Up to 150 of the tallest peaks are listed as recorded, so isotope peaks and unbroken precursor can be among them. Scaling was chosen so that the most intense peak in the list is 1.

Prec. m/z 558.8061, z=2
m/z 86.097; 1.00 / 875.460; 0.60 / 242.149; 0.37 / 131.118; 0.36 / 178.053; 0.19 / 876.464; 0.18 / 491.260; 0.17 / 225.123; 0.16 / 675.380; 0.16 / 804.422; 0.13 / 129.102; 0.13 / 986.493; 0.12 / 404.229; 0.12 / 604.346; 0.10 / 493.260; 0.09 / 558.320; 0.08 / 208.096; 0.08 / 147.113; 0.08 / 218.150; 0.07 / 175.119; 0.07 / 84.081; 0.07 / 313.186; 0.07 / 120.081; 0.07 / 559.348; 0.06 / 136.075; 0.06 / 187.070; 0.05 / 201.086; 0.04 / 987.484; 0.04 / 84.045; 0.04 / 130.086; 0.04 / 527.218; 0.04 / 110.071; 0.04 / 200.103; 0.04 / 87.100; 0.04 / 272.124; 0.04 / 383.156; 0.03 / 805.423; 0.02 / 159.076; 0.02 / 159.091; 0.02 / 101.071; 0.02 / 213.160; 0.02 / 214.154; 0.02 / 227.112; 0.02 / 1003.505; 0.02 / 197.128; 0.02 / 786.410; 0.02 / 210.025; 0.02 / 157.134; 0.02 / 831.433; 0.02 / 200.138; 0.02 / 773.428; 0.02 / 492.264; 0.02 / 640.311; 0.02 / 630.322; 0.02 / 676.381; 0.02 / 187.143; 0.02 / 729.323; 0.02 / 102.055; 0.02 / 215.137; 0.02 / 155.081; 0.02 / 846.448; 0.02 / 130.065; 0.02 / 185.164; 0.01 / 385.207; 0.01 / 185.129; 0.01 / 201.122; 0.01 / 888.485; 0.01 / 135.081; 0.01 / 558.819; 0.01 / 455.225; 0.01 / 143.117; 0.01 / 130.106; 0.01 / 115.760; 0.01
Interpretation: LQAEALSWAK (confident, 99%)
Modifications: none | Chemical formula: C51H81N13O15 | Error: +0.1 ppm | Explained intensity: 73% | Backbone bonds with an ion: 8 of 9 | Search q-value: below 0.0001 | Source protein: Enoyl-CoA hydratase (RAM_43120, A0A9R0P6L3) | Location: 182-191 | Taxon: Amycolatopsis mediterranei | Measured neutral mass: 1115.598 Da
Identified fragments: y1 +K 147.113, y2 +A 218.150, y3 +W 404.229, y4 +S 491.260, y5 +L 604.346, y6 +A 675.380, y7 +E 804.422, y8 +A 875.460, b2 +LQ 242.149, b3 +A 313.186, y1-H2O 129.102, y1-NH3 130.086, y2-H2O 200.138, y2-NH3 201.122, y7-H2O 786.410, y9-NH3 986.493, y9-H2O(2+) 493.260, b2-NH3 225.123, a2 214.154, internal AL-CO 157.134, internal AL 185.129, internal QA 200.103, internal AE 201.086, internal AEA 272.124, internal AEAL 385.207, imm(E-H2O) 84.045, imm(K-NH3) 84.081, imm(L/I) 86.097, imm(Q) 101.071, imm(E) 102.055, imm(W) 159.091, imm(L/I) 13C 87.100, y1-H2O 13C 130.106, y4 13C 492.264, y6 13C 676.381, y7 13C 805.423, y8 13C 876.464

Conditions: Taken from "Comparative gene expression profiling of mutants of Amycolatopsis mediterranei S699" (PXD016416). The sample was prepared from Amycolatopsis mediterranei S699. Recorded for this sample: material: cells. Digested with trypsin. Acquisition instrument: Q Exactive.